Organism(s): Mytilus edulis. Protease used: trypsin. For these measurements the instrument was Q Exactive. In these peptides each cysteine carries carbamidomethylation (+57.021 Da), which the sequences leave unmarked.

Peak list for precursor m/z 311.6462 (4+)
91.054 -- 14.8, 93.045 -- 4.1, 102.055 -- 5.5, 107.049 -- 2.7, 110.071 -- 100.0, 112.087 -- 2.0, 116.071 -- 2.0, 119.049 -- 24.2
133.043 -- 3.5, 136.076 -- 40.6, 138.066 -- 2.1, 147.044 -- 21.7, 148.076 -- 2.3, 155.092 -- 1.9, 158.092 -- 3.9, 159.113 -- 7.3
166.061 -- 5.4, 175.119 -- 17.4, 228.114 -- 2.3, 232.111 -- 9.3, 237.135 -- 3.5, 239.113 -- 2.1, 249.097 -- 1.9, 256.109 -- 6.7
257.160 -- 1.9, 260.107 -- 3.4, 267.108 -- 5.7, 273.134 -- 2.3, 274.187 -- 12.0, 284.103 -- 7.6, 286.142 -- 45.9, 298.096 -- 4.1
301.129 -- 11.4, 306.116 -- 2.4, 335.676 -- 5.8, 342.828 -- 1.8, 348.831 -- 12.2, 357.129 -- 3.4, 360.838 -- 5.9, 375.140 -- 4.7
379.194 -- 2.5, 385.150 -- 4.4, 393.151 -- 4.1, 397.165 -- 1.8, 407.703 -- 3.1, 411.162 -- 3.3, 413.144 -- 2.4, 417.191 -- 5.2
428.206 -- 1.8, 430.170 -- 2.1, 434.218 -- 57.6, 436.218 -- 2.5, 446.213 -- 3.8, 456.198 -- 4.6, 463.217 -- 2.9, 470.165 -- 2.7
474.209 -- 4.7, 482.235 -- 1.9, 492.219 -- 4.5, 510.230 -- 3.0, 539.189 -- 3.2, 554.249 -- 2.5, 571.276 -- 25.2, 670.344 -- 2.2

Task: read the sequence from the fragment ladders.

With m/z 311.6462 and charge 4+, the precursor has a neutral mass of 1242.556 Da.

y ions: C-terminus first, starting mass water plus a proton (19.018):
y1 175.119: +156.101 = R
y2 274.187: +99.068 = V
y3 434.218: +160.031 = C(+57.02)
y4 571.276: +137.058 = H
y5 670.344: +99.068 = V
Subtracting the last y ion from MH+: 573.22 = an unread stretch

We read the b series from the N-terminus, starting from a proton (1.007):
b2 301.129: +300.122 = tentatively H + Y, or N + W, order unknown
b3 430.170: +129.041 = E

Given the precursor mass, the b ion at 430.170 and the y ion at 670.344 break bonds that are 144.06 apart: tentatively G + S, order unknown

Reading, N- to C-terminus: <300.122>E<144.06>VHCVR (unresolved stretches are given as masses).

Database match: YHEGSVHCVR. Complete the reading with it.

300.122 = YH (calculated 300.122)
144.06 = GS (calculated 144.053)
Its calculated mass is 1242.556 Da, and the precursor gives 1242.556.

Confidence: very strong
Peaks accounted for: imm. E at 102.055 | imm. H at 110.071 | imm. R-NH3 at 112.087 | imm. C(cam) at 133.043 | imm. Y at 136.076 | y1-NH3 at 158.092 | y1 at 175.119 | int CV-CO at 232.111 | int VH at 237.135 | int HE-CO at 239.113 | int HE-H2O at 249.097 | y2-NH3 at 257.160 | int CV at 260.107 | int HE at 267.108 | a2 at 273.134 | y2 at 274.187 | y4++ at 286.142 | int HC at 298.096 | b2 at 301.129 | y5++ at 335.676 | y9+++ at 360.838 | y6++ at 379.194 | int VHC at 397.165 | y7++ at 407.703 | int HEGS at 411.162 | y3-NH3 at 417.191 | b3 at 430.170 | y3 at 434.218 | y8-H2O++ at 463.217 | y4-NH3 at 554.249 | y4 at 571.276 | y5 at 670.344